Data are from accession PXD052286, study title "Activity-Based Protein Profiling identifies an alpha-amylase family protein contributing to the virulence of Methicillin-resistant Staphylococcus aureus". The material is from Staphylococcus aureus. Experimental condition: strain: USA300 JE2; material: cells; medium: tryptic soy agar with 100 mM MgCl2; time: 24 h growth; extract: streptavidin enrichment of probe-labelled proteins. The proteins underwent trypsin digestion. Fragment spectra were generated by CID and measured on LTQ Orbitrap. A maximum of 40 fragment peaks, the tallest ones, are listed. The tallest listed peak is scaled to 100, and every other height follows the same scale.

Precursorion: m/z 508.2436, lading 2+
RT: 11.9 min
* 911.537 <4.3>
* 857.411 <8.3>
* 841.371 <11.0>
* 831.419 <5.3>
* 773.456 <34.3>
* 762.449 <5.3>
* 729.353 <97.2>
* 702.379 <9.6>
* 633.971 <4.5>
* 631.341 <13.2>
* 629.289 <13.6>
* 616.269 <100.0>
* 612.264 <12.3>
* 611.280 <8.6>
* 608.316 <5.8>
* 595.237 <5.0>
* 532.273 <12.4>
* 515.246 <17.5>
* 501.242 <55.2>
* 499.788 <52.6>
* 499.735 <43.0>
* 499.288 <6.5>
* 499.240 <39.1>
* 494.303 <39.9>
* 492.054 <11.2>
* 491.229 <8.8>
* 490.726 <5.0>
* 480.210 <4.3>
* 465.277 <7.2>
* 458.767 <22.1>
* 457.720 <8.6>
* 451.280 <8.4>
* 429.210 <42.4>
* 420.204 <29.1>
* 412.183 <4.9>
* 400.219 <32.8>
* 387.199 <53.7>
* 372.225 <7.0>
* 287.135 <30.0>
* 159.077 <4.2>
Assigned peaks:
y3	387.20
y4	501.24
y5	616.27
y6	729.35
y7	857.41
y7++	429.21
y8++	457.72
b2	159.08
b3	287.14
b4	400.22
b5	515.25
b6	629.29
b8	841.37
y7-H2O++	420.20
b6-H2O	611.28
b6-NH3	612.26
a4	372.23
precursor-H2O++	499.24
precursor-NH3++	499.74
Candidate: TGQLDNPDR
Confidence in the match: 99%
Modifications: none; Monoisotopic mass: 1014.4730 Da; Mass error: -0.4 ppm; Bond coverage: 7 of 8; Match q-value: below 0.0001; Source protein: Probable malate:quinone oxidoreductase 1 (mqo1, P65421); Residues: 101-109